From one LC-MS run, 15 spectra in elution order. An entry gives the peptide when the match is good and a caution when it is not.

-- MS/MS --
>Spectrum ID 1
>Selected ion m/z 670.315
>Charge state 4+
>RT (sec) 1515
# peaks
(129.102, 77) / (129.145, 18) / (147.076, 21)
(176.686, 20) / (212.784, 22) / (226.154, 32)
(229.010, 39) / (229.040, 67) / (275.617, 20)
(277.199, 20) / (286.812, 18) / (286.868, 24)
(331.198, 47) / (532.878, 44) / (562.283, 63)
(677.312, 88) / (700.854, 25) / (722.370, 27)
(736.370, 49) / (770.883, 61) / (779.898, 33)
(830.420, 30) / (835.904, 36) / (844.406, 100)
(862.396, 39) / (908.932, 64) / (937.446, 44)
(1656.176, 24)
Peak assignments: {"226.154": "int. PK", "331.198": "y3", "562.283": "y6", "677.312": "y7", "700.854": "b12^2+", "736.370": "b13^2+", "770.883": "b14-H2O^2+", "779.898": "b14^2+", "835.904": "b15-NH3^2+", "844.406": "b15^2+", "862.396": "y9", "908.932": "b16^2+", "937.446": "b17^2+"}
Possible sequences:
  KTRWLNSGRGDEASEEGQN(deam)GSSPKS, probability 90%
Source protein: Alpha-adducin (ADD1, P35611)

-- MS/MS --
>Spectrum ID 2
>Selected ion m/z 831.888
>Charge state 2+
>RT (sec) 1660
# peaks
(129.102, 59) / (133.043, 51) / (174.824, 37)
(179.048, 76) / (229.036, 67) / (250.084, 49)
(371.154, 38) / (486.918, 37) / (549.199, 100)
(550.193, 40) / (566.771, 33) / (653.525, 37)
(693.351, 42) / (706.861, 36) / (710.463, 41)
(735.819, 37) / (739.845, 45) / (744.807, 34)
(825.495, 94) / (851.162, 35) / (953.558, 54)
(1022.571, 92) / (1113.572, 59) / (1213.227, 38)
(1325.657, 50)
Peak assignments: {"133.043": "imm. C(cam)", "179.048": "y1", "250.084": "y2", "371.154": "int. PDSA", "549.199": "y5", "706.861": "b13^2+", "710.463": "b7", "825.495": "b8", "953.558": "b9", "1113.572": "b10", "1325.657": "b12"}
Possible sequences:
  KLARAVADQC(cam)PDSAC(cam) at M+1, probability 99%
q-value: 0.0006 | Source protein: Catenin alpha-2 (CTNNA2, P26232)

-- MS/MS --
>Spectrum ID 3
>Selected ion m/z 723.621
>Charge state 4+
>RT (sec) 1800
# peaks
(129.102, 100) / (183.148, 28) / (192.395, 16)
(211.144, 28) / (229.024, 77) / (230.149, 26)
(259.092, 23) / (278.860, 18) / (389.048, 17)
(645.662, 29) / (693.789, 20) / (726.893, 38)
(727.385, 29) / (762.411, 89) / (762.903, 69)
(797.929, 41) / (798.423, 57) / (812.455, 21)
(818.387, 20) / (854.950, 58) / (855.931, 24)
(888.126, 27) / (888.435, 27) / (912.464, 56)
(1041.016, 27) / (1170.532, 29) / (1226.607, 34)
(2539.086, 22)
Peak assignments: {"230.149": "b2", "726.893": "y12^2+", "762.411": "y13^2+", "797.929": "y14^2+", "854.950": "y15^2+", "912.464": "y16^2+", "1041.016": "y18^2+", "1226.607": "y21^2+"}
Possible sequences:
  KTPIIEEEQN(deam)NAANTQKHPSRRSEL, probability 75%
  KTPIIEEEQNN(deam)AANTQKHPSRRSEL, probability 5%
The peaks do not settle the modification site.
Source protein: Oxidation resistance protein 1 (OXR1, Q8N573)

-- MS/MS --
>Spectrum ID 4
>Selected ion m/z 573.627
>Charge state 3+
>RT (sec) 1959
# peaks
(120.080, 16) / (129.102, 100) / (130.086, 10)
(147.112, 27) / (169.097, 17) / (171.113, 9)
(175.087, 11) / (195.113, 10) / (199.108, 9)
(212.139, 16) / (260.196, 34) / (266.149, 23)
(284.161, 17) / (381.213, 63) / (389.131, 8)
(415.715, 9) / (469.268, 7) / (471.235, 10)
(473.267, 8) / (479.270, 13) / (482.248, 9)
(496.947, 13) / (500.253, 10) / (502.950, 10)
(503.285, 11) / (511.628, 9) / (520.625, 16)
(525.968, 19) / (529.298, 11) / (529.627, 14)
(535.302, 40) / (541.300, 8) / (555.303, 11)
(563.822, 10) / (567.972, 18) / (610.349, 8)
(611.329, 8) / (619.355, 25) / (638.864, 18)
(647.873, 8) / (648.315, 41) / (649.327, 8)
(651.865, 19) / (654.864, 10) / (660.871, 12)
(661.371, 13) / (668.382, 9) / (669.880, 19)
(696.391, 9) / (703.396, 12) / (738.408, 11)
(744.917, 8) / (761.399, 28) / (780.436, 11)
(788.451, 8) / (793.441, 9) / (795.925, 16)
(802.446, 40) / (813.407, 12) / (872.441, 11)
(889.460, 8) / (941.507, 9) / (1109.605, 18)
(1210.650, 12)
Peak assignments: {"129.102": "y1-H2O", "130.086": "y1-NH3", "147.112": "y1", "260.196": "y2", "381.213": "y7^2+", "389.131": "int. SADD", "415.715": "b6^2+", "471.235": "b7-NH3^2+", "648.315": "y6", "761.399": "y7", "872.441": "y8-NH3", "889.460": "y8"}
Possible sequences:
  KEKNQW(ox)QLSADDLK, probability 35%

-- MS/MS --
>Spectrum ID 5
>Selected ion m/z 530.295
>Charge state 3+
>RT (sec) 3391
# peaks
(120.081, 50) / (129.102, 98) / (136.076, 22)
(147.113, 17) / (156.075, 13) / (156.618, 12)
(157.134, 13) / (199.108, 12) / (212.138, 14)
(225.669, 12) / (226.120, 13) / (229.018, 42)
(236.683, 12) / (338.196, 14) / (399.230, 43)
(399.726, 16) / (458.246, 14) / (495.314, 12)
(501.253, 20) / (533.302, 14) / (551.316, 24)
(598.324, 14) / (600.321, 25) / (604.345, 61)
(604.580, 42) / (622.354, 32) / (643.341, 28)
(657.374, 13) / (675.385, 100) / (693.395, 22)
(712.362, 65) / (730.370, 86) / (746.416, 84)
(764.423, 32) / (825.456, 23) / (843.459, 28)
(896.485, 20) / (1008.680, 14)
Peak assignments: none made
Possible sequences: no confident match

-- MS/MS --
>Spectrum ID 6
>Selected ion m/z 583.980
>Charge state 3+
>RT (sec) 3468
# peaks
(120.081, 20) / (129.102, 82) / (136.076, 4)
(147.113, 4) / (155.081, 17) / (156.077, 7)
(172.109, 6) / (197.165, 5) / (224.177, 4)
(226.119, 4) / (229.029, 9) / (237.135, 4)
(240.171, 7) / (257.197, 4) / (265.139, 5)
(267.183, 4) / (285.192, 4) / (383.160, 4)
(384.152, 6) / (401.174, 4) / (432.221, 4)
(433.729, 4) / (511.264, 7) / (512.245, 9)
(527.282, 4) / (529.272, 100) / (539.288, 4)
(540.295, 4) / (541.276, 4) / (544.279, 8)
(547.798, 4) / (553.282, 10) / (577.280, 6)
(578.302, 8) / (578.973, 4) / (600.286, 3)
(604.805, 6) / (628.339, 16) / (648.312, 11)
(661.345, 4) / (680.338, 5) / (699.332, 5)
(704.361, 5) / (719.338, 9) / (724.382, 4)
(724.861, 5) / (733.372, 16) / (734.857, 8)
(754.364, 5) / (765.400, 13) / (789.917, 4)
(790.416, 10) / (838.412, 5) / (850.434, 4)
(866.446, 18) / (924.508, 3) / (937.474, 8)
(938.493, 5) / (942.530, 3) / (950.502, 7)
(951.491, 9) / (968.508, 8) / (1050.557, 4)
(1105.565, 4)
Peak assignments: {"129.102": "y1-H2O", "147.113": "y1", "155.081": "int. PG", "172.109": "b1", "237.135": "int. HV", "257.197": "a2", "265.139": "y6^2+", "267.183": "b2-H2O", "285.192": "b2", "432.221": "y5", "433.729": "y9^2+", "512.245": "y6-NH3", "529.272": "y6", "553.282": "b10-NH3^2+", "578.302": "prec-NH3^3+", "604.805": "y12^2+", "628.339": "y7", "661.345": "y13^2+", "724.861": "y15-NH3^2+", "733.372": "y15^2+", "765.400": "y8", "789.917": "y16^2+", "866.446": "y9", "968.508": "b9-NH3", "1105.565": "b10-NH3"}
Possible sequences:
  (carb)-KIGSLDNITHVPGGGNK, probability 85%
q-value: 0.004 | Source protein: Microtubule-associated protein tau (MAPT, P10636)

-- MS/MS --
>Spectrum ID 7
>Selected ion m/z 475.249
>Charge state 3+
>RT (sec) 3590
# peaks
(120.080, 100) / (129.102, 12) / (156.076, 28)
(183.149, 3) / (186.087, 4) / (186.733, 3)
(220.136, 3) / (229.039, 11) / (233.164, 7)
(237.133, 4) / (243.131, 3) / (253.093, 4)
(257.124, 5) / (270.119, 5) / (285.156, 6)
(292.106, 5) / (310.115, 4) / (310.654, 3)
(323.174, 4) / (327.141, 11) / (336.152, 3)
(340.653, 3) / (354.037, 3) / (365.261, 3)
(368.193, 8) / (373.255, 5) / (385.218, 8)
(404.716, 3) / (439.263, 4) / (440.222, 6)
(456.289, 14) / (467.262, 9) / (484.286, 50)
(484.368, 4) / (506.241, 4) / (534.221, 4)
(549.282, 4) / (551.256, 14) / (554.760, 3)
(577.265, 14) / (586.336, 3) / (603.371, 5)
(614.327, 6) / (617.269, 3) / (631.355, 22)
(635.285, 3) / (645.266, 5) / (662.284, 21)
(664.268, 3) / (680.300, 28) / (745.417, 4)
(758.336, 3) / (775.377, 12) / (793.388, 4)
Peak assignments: {"120.080": "b3-H2O^2+", "156.076": "y1", "186.087": "int. GQ", "253.093": "y2-NH3", "257.124": "int. AGQ", "270.119": "y2", "285.156": "int. GQV", "310.115": "y3-NH3", "327.141": "y3", "340.653": "y6^2+", "368.193": "b4-NH3", "385.218": "b4", "440.222": "y4", "456.289": "a5", "467.262": "b5-NH3", "484.286": "b5", "551.256": "y5", "614.327": "b6-NH3", "631.355": "b6", "662.284": "y6-H2O", "680.300": "y6", "775.377": "y7-H2O", "793.388": "y7"}
Possible sequences:
  KAGQVFLEE(-h2o)LGNH, probability 80%
  KAGQVFLE(-h2o)ELGNH, probability 10%
The peaks do not settle the modification site.
Source protein: 2',3'-cyclic-nucleotide 3'-phosphodiesterase (CNP, P09543)

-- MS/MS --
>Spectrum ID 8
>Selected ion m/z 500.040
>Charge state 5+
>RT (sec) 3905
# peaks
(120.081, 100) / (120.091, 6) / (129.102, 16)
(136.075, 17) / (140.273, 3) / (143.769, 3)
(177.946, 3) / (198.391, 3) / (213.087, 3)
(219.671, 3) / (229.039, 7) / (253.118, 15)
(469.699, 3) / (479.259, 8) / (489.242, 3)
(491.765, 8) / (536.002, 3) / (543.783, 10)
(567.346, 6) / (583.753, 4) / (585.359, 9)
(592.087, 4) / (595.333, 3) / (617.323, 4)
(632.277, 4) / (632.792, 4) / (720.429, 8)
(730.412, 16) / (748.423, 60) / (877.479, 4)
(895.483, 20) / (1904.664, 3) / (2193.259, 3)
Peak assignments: {"120.081": "imm. F", "469.699": "y8^2+", "479.259": "b8^2+", "543.783": "b9^2+", "583.753": "y10^2+", "617.323": "b10^2+", "632.277": "y11^2+"}
Possible sequences:
  KLRFPAEDEFPDLSAH(cam)NNHMA, probability 15%
  KLRFPAEDEFPDLSAHNNH(cam)MA, probability 15%
The peaks do not settle the modification site.

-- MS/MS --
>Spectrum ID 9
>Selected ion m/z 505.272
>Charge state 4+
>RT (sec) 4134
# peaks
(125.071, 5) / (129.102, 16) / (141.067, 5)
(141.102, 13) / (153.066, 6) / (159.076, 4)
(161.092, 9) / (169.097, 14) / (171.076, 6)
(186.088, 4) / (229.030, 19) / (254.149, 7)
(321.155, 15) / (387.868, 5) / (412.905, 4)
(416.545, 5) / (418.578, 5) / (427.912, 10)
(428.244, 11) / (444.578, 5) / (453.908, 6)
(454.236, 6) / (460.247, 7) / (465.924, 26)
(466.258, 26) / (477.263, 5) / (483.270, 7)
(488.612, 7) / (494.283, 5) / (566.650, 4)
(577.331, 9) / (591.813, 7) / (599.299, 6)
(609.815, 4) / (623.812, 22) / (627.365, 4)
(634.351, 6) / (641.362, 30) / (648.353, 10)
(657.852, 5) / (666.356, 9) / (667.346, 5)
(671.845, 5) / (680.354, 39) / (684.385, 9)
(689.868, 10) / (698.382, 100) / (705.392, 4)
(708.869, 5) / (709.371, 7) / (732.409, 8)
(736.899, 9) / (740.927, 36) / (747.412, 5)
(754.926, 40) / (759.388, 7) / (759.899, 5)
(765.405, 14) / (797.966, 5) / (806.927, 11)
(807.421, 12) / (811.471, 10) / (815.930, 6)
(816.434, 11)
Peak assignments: {"161.092": "y2", "453.908": "b12^3+", "623.812": "b11^2+", "641.362": "y7-H2O", "671.845": "b12-NH3^2+", "680.354": "b12^2+", "736.899": "b13^2+", "765.405": "b14^2+", "806.927": "b15-H2O^2+", "807.421": "b15-NH3^2+", "815.930": "b15^2+", "816.434": "b15^2+ M+1"}
Possible sequences:
  KM(ox)N(deam)GRKQSLGELIGTLNAA, probability 85%
Source protein: Triosephosphate isomerase (TPI1, P60174)

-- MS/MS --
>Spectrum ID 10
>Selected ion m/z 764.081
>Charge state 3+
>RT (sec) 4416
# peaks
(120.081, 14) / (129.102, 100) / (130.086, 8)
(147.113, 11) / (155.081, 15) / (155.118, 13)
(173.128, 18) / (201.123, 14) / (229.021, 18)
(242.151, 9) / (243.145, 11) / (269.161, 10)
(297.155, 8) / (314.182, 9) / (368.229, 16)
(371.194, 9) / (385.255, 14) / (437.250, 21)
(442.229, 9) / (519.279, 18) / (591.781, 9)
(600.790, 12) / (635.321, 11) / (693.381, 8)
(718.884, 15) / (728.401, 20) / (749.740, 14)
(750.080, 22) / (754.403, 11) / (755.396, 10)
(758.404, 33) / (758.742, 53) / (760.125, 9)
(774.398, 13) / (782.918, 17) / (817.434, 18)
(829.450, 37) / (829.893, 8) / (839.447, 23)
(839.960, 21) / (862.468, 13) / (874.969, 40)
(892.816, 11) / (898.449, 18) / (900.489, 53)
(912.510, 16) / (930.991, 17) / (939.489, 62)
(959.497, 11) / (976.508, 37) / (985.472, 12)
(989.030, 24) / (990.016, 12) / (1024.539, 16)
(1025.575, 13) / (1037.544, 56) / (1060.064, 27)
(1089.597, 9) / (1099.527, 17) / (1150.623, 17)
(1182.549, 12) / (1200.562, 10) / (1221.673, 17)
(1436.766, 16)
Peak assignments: {"242.151": "int. LQ", "243.145": "b2", "297.155": "b3-NH3", "314.182": "b3", "368.229": "y3-NH3", "371.194": "int. AAVE", "385.255": "y3", "442.229": "y8-NH3^2+", "519.279": "y9^2+", "718.884": "y13^2+", "728.401": "y6", "758.404": "prec-NH3^3+", "758.742": "prec-NH3^3+ M+1", "774.398": "y14-NH3^2+", "782.918": "y14^2+", "829.450": "y7", "839.447": "y15^2+", "874.969": "y16^2+", "900.489": "y8", "930.991": "y17-NH3^2+", "939.489": "y17^2+", "989.030": "y18^2+", "1024.539": "y19^2+", "1037.544": "y9", "1060.064": "y20^2+", "1150.623": "y10", "1221.673": "y11", "1436.766": "y13"}
Possible sequences:
  K(carb)AAVEALQSQALHATSQQPLR, probability 60%
  (carb)-KAAVEALQSQALHATSQQPLR, probability 25%
The peaks do not settle the modification site.
Source protein: Septin-8 (SEPTIN8, Q92599)

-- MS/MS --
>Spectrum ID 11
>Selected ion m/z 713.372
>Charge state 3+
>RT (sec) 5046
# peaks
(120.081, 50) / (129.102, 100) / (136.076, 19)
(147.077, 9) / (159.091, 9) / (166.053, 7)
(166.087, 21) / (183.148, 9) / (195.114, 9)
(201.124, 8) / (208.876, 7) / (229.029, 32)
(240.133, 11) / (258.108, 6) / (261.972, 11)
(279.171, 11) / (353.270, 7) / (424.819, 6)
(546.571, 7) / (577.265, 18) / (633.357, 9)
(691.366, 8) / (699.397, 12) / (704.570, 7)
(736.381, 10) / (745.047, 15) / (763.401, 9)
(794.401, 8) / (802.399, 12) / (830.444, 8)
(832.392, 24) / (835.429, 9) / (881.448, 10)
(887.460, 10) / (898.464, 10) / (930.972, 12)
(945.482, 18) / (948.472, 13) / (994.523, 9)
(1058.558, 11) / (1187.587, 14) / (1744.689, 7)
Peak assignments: {"120.081": "imm. F", "166.087": "y1", "279.171": "y2", "577.265": "b5", "736.381": "y6", "832.392": "b8", "887.460": "y16-H2O^2+", "945.482": "b9", "1058.558": "b10", "1187.587": "b11"}
Possible sequences:
  KAM(ox)TEPSALIEKSSIQELF, probability 90%
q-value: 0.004 | Source protein: Microtubule-associated protein 2 (MAP2, P11137) | Peptide ends: one end was not made by the enzyme

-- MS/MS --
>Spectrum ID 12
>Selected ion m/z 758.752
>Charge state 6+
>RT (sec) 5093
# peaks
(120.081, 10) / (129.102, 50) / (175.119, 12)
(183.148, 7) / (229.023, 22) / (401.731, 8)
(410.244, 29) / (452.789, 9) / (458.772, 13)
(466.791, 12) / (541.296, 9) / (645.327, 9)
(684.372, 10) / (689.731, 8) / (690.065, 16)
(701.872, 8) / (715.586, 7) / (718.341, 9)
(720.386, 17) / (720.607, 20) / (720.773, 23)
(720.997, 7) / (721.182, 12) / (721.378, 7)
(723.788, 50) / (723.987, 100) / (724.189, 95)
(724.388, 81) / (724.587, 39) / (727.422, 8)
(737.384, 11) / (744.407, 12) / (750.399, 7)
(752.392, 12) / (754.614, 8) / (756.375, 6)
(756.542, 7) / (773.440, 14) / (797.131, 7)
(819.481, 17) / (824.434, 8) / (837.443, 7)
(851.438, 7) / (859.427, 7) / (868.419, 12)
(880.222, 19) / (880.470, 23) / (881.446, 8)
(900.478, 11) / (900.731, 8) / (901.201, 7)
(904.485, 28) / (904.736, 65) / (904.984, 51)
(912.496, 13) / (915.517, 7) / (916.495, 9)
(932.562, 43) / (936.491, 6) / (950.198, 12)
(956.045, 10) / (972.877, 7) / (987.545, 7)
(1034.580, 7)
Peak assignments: {"175.119": "y1", "401.731": "b7-NH3^2+", "410.244": "b7^2+", "466.791": "b8^2+", "689.731": "y18^3+", "690.065": "y18^3+ M+1", "720.386": "b19^3+", "727.422": "y19^3+", "819.481": "b7", "932.562": "b8", "956.045": "y16^2+", "987.545": "y26^3+"}
Possible sequences:
  KLIQHAQIPPEDSEIITNMAHLGVPIVTDSTLRRRSKPER at M+1, probability 60%

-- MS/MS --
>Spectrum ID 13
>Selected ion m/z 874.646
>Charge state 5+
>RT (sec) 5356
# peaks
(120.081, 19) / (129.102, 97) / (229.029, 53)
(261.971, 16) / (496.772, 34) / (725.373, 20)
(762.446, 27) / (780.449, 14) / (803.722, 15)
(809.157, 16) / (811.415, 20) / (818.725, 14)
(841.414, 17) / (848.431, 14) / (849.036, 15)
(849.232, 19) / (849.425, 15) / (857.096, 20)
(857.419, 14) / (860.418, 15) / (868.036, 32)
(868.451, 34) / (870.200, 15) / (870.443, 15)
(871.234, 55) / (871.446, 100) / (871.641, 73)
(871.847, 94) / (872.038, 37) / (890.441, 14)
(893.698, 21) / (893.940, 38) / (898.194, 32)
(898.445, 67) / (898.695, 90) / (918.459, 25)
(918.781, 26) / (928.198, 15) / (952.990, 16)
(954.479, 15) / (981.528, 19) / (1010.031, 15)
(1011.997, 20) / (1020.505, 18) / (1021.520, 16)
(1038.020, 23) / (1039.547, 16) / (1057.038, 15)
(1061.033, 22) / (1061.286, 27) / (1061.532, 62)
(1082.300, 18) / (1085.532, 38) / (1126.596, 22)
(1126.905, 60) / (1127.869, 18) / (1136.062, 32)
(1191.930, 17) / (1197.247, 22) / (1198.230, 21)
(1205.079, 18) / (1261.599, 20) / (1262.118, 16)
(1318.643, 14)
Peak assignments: {"120.081": "imm. F", "496.772": "b8^2+", "762.446": "b6-H2O", "780.449": "b6", "811.415": "b14^2+", "841.414": "y21^3+", "871.234": "prec-NH3^5+", "890.441": "y15^2+", "954.479": "y24^3+", "981.528": "b17^2+", "1011.997": "y17^2+", "1085.532": "y18^2+", "1136.062": "y19^2+", "1197.247": "y31^3+", "1261.599": "y21^2+"}
Possible sequences:
  KC(cam)IIKHPN(deam)GTQETILLNHTFNETQIEWFRAGSALNRM, probability 75%

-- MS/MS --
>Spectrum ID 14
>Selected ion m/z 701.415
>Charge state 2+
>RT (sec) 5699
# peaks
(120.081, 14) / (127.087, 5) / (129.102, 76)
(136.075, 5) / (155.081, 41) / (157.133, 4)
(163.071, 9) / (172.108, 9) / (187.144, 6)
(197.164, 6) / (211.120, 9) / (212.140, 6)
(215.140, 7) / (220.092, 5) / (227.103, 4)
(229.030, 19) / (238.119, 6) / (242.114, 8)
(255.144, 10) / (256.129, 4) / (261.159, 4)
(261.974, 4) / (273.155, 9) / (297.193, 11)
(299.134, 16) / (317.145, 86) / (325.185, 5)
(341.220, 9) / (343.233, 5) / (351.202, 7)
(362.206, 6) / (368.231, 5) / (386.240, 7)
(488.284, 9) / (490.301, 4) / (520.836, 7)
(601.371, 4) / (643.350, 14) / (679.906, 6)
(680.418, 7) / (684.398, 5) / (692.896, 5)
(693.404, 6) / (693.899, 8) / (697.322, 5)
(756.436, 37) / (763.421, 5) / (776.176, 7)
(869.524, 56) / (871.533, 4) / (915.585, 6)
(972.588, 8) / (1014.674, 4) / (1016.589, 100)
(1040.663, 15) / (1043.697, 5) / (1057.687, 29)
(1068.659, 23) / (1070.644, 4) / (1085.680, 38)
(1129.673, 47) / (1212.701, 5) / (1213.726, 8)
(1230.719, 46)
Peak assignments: {"120.081": "imm. F", "127.087": "int. PG-CO", "155.081": "int. PG", "163.071": "y2", "172.108": "b1", "187.144": "int. TL-CO", "215.140": "int. TL", "220.092": "y3", "242.114": "int. PGS", "255.144": "b2-H2O", "256.129": "b2-NH3", "261.159": "int. LF", "273.155": "b2", "299.134": "y4-H2O", "317.145": "y4", "325.185": "int. GLPG", "362.206": "int. TLF", "368.231": "b3-H2O", "386.240": "b3", "643.350": "y7", "692.896": "prec-NH3^2+", "756.436": "y8", "869.524": "y9", "915.585": "b7", "1016.589": "y10", "1057.687": "a9", "1068.659": "b9-NH3", "1085.680": "b9", "1129.673": "y11", "1212.701": "y12-H2O", "1230.719": "y12"}
Possible sequences:
  (carb)-KTLFILRGLPGSG, probability 90%
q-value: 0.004 | Source protein: 2',3'-cyclic-nucleotide 3'-phosphodiesterase (CNP, P09543)

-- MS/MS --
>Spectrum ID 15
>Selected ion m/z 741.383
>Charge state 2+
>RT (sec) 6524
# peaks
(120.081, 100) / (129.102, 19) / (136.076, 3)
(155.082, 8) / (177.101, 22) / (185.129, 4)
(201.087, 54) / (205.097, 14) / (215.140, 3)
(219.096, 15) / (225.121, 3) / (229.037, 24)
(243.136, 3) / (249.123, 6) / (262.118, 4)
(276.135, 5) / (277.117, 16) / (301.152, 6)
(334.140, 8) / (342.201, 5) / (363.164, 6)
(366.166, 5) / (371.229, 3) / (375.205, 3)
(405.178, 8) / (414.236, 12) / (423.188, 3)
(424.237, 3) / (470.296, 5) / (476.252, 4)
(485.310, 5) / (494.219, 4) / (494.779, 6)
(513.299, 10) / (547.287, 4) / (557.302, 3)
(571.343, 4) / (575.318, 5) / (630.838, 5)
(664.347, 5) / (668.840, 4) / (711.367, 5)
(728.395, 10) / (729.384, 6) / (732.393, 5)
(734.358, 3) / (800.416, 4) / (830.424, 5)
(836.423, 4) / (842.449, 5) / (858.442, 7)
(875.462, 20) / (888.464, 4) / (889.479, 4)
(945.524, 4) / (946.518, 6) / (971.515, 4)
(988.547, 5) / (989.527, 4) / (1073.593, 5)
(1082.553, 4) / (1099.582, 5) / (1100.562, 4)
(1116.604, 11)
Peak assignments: {"120.081": "imm. F", "177.101": "int. GF-CO", "185.129": "int. LA", "201.087": "y2-H2O", "205.097": "int. GF", "215.140": "int. EI-CO", "219.096": "y2", "243.136": "int. EI", "249.123": "int. FE-CO", "262.118": "int. NF", "276.135": "int. AGF", "277.117": "int. FE", "301.152": "b2", "334.140": "int. GFE", "342.201": "int. EIV", "363.164": "int. TNF", "366.166": "y3", "375.205": "int. NFL", "405.178": "y4-H2O", "414.236": "b3", "423.188": "y4", "476.252": "int. TNFL", "485.310": "a4", "494.779": "b8^2+", "513.299": "b4", "711.367": "b6-NH3", "728.395": "b6", "858.442": "b7-NH3", "875.462": "b7", "971.515": "b8-NH3", "988.547": "b8", "1099.582": "b10-NH3", "1116.604": "b10"}
Possible sequences:
  (carb)-KEIVTNFLAGFEA, probability 55%
  K(carb)EIVTNFLAGFEA, probability 20%
The peaks do not settle the modification site.

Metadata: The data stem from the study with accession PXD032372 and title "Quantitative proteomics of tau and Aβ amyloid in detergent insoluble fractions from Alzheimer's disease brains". Taxon: Homo sapiens. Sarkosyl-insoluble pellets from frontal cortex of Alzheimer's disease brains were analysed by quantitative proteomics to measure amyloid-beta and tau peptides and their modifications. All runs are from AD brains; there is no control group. Experimental condition: material: frontal cortex; clinical group: Alzheimer's disease. The proteins were cleaved with Lys-N. Fragment spectra were generated by HCD and measured on Orbitrap Eclipse.